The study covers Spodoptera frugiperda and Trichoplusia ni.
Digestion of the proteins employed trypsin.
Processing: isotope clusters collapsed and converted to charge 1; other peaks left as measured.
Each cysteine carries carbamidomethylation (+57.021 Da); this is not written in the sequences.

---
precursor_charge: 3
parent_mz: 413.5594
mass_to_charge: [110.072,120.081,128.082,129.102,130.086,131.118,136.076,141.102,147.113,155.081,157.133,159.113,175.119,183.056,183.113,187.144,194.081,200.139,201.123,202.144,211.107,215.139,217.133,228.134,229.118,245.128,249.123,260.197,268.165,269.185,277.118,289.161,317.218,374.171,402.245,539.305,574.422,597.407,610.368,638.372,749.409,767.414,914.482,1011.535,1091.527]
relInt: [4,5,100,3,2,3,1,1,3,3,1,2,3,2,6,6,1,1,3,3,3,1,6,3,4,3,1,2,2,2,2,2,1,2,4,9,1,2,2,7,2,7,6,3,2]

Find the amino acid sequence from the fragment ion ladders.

The neutral mass calculated from the precursor m/z 413.5594 and charge 3+ is 1237.656 Da.

From the C-terminus, the y series, with water plus one proton (19.018) as its origin:
y1 175.119: +156.101 = R
y2 289.161: +114.042 = N
y3 402.245: +113.084 = L/I
y4 539.305: +137.060 = H
y5 638.372: +99.067 = V
y6 767.414: +129.042 = E
y7 914.482: +147.068 = F
y8 1011.535: +97.053 = P
Remaining mass between the last y ion and MH+: 227.13 = a gap that fits A + R, or L/I + N, or Q + V (order open)

Partial sequence: [gap 227.13]PFEVHLNR. Mass does not tell L from I, so L stands for either.

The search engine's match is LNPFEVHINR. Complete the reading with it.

227.13: LN, 227.127 by calculation
Whole peptide: calculated 1237.657 Da, measured 1237.656.

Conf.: secure
Peak assignments: 539.305 is y4, 638.372 is y5, 767.414 is y6, 914.482 is y7, 120.081 is imm(F), 110.072 is imm(H), 402.245 is y3, 175.119 is y1, 211.107 is b2-NH3, 1011.535 is y8, 228.134 is b2, 374.171 is internal PFE, 289.161 is y2, 749.409 is y6-H2O, 200.139 is a2